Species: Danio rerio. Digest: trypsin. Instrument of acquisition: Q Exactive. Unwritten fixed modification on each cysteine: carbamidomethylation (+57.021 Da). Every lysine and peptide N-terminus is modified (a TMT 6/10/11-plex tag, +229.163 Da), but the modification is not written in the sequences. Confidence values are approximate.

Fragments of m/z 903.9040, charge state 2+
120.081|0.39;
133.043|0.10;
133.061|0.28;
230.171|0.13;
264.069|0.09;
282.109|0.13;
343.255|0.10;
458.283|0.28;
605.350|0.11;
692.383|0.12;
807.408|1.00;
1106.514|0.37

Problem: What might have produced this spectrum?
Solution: LDFSDPSDFIDCF (confident, 99%)

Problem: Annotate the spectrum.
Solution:
b5 807.408
imm. F 120.081
b8 1106.514
b2 458.283
cleaved tag 230.171
b4 692.383
b3 605.350
b1 343.255
imm. C(cam) 133.043

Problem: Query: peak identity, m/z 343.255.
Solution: m/z 343.255 is b1: the first residue (L), charge 1+.

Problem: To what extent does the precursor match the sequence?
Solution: Calculated m/z: 903.9083; error: -4.8 ppm.

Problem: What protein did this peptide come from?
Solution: Cytochrome P450 2Y3 (cyp2y3, Q4VBR9), residues 256 to 268.